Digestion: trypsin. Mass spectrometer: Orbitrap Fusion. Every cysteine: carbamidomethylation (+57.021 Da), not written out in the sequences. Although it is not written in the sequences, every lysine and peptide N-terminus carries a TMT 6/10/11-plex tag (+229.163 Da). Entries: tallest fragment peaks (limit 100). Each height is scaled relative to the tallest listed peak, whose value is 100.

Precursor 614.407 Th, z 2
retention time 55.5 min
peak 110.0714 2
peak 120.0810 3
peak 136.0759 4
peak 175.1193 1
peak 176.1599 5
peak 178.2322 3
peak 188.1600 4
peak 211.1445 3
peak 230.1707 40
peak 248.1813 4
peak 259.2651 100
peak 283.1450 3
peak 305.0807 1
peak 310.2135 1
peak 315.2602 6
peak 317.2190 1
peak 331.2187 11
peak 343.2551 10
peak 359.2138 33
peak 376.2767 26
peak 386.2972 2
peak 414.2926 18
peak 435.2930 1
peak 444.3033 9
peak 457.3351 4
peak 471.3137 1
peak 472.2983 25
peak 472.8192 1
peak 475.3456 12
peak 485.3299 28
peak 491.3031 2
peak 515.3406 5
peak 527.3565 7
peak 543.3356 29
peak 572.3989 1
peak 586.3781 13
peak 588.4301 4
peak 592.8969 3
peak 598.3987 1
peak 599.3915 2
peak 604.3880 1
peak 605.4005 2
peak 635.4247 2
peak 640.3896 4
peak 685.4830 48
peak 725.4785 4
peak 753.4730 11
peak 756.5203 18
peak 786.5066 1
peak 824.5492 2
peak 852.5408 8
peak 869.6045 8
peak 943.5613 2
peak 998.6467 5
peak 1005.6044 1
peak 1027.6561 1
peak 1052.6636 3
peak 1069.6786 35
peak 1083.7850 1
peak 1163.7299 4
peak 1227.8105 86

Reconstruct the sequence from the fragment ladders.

With a charge of 2+, the precursor at m/z 614.407 amounts to 1226.799 Da as a neutral molecule.

y ladder, starting at 19.018 for water plus a proton, read from the C-terminus:
y1 376.2767: +357.2589 = K(+229.16)
y2 475.3456: +99.0689 = V
y3 588.4301: +113.0845 = L/I
y4 685.4830: +97.0529 = P
y5 756.5203: +71.0373 = A
y6 869.6045: +113.0842 = L/I
The gap from the last y ion to the whole peptide (MH+) is 358.20, which corresponds to E with the terminal +229.16

The b ions, taken from the N-terminus, build up from a proton (1.007):
b1 359.2138: +358.2065 = E with the terminal +229.16
b2 472.2983: +113.0845 = L/I
b3 543.3356: +71.0373 = A
b4 640.3896: +97.0540 = P
b5 753.4730: +113.0834 = L/I
b6 852.5408: +99.0678 = V
Final b -> MH+ less water: 357.26 = K(+229.16)

The match is EIAPLVK (calculated mass 1226.800 Da). The ladders do not distinguish L from I.

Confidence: near certain, 99%
Interpreted peaks:
376.2767 y_1
475.3456 y_2
588.4301 y_3
685.4830 y_4
756.5203 y_5
869.6045 y_6
359.2138 b_1
472.2983 b_2
543.3356 b_3
640.3896 b_4
753.4730 b_5
852.5408 b_6
457.3351 y_2-H2O
331.2187 a_1
444.3033 a_2
515.3406 a_3
725.4785 a_5
824.5492 a_6
605.4005 prec-H2O 2+
1227.8105 prec
310.2135 internal-PLV
230.1707 tag ion